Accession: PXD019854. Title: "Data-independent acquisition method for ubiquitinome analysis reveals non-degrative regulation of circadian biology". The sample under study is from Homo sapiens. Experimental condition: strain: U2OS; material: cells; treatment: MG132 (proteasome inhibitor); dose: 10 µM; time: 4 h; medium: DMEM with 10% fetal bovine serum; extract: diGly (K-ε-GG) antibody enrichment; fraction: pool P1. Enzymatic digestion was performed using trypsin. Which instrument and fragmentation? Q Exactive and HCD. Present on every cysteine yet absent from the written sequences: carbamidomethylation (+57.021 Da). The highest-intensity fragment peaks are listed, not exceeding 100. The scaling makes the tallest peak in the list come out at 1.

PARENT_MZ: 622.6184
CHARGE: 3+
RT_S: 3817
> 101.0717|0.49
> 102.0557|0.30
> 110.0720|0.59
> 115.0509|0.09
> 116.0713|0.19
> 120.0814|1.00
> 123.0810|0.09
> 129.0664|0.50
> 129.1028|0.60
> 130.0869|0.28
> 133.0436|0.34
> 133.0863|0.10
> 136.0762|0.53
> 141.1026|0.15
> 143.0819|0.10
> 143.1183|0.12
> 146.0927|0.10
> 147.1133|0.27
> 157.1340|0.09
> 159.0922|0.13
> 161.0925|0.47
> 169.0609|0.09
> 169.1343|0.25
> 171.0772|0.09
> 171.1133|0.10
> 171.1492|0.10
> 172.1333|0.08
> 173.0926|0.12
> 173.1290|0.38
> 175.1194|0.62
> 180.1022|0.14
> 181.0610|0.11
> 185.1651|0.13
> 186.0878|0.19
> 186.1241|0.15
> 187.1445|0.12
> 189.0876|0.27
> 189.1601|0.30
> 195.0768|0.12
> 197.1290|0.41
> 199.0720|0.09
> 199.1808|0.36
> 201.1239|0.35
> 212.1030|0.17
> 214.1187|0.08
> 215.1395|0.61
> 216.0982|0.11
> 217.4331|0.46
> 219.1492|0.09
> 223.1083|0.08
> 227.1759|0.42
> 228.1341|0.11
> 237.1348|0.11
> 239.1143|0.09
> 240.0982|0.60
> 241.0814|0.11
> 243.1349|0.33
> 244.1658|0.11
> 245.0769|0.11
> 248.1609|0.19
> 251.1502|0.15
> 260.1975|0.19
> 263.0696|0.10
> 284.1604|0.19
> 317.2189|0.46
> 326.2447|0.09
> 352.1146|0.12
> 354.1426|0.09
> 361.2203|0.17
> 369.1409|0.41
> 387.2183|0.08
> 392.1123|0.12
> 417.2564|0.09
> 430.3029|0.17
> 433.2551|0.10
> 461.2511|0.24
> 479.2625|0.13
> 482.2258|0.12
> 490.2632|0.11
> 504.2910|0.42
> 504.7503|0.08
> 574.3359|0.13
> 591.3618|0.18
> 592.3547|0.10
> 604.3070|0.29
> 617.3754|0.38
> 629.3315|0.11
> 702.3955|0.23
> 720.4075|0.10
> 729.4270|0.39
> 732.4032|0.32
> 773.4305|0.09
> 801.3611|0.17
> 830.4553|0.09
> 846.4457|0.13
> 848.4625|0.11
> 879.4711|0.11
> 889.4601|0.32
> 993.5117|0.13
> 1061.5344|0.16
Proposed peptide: [Gln->pyro-Glu]-QQELM[Oxidation]DENFDLSK[GG]R
Assignment confidence: 0.99
Mass error: +3.9 ppm
Explained intensity: 24%
Bond coverage: 10 of 13
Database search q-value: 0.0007
Protein match: Calcium-binding and coiled-coil domain-containing protein 2 (CALCOCO2, Q13137)
Protein positions: 300-313
Protein's organism: Homo sapiens
Neutral mass: 1864.833 Da
Marked peaks: 101.0717 [immonium Q] | 102.0557 [immonium E] | 120.0814 [immonium F] | 175.1194 [y1] | 212.1030 [a2] | 240.0982 [b2] | 352.1146 [b3-17] | 369.1409 [b3] | 392.1123 [int(M[Oxidation]DE)] | 417.2564 [y2] | 482.2258 [b4] | 504.2910 [y3] | 617.3754 [y4] | 732.4032 [y5] | 879.4711 [y6] | 993.5117 [y7]